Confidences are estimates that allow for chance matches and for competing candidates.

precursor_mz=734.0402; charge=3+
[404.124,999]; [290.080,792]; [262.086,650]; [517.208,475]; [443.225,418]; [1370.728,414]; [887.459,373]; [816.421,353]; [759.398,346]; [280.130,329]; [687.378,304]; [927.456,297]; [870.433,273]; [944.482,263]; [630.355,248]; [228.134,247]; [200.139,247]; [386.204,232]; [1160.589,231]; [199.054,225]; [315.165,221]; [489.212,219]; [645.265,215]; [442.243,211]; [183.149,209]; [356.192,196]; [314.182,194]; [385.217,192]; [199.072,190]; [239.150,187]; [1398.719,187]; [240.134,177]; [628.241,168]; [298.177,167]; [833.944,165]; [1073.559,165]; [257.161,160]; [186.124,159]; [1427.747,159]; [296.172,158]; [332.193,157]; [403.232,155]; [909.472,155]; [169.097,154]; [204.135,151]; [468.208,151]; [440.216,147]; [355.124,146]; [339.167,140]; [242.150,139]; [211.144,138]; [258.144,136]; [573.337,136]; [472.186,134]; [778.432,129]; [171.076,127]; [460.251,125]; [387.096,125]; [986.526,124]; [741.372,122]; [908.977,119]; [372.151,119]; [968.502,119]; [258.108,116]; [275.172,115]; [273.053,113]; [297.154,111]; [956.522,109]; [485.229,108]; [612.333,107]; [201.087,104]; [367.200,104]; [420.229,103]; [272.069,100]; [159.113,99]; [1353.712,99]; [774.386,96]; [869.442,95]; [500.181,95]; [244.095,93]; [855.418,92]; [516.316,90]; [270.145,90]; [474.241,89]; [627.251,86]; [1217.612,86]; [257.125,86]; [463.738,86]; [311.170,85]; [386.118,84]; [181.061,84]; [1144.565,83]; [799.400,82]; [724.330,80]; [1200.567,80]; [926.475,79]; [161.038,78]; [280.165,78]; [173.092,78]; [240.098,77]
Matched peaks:
275.172	y2
403.232	y3
516.316	y4
630.355	y5
759.398	y6
887.459	y7
986.526	y8
1073.559	y9
1160.589	y10
1370.728	y12
778.432	y13 2+
290.080	b2
404.124	b3
517.208	b4
645.265	b5
257.161	y2-H2O
258.144	y2-NH3
385.217	y3-H2O
386.204	y3-NH3
869.442	y7-H2O
870.433	y7-NH3
1353.712	y12-NH3
833.944	y14-NH3 2+
272.069	b2-H2O
387.096	b3-NH3
500.181	b4-NH3
627.251	b5-H2O
628.241	b5-NH3
262.086	a2
489.212	a4
183.149	int. PL-CO
200.139	int. NI-CO
211.144	int. PL
228.134	int. NI
240.098	int. QE-H2O
242.150	int. IQ
244.095	int. EN
257.125	int. QQ
258.108	int. QE
280.165	int. PLS-H2O
297.154	int. SVQ-H2O
298.177	int. PLS
314.182	int. QK[+57.0215]
315.165	int. SVQ
356.192	int. NIQ
372.151	int. QEN
612.333	int. PLSSVQ
Rank 1: C[+57.0215]ENIQK[+57.0215]PLSSVQENIQQK, moderate

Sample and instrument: The sample was sourced from Homo sapiens. Conditions of this sample: strain: HEK293T; material: cells; treatment: paclitaxel (mitotic arrest); time: mitosis; medium: DMEM with 10% fetal bovine serum; extract: anti-FLAG immunoprecipitation, in-gel digest. The peptides come from proteins digested with trypsin. Setup: Q Exactive HF, HCD.